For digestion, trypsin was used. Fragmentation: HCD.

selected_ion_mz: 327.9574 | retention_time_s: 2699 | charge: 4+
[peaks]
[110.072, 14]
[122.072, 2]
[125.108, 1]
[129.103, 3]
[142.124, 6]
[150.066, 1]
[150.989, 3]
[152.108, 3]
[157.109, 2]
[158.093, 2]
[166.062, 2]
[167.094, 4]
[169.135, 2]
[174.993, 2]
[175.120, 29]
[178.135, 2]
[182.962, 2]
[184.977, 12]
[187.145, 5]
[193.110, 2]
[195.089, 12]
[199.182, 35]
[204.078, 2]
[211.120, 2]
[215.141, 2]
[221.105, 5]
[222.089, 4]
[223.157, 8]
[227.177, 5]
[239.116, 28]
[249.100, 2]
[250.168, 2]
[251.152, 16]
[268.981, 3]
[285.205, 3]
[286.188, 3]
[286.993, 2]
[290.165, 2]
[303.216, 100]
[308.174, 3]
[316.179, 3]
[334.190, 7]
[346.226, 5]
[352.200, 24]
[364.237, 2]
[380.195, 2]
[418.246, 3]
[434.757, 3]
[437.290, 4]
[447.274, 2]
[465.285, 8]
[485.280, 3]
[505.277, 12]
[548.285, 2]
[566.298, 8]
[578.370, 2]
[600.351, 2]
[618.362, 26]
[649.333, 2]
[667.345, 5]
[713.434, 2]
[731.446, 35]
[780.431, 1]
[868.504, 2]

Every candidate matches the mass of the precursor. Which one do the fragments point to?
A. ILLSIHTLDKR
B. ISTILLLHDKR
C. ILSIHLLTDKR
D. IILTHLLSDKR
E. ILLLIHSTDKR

Option D: IILTHLLSDKR. How many b and y ions does each candidate match? 6 for A, 4 for B, 5 for C, 11 for D and 6 for E.

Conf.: 99%
Explained peaks: [(110.07, "H immonium"), (157.11, "y(1)-H2O"), (158.09, "y(1)-NH3"), (175.12, "y(1)"), (187.15, "internal LT-CO"), (199.18, "a(2)"), (211.12, "internal TH-CO"), (215.14, "internal LT"), (221.11, "internal TH-H2O"), (223.16, "internal HL-CO"), (227.18, "b(2)"), (239.12, "internal TH"), (251.15, "internal HL"), (285.21, "y(2)-H2O"), (286.19, "y(2)-NH3"), (303.22, "y(2)"), (334.19, "internal LTH-H2O"), (352.20, "internal LTH"), (364.24, "internal HLL"), (418.25, "y(3)"), (434.76, "y(7)++"), (465.29, "internal ILTH"), (485.28, "y(8)++"), (505.28, "y(4)"), (578.37, "b(5)"), (600.35, "y(5)-H2O"), (618.36, "y(5)"), (713.43, "y(6)-H2O"), (731.45, "y(6)"), (868.50, "y(7)")]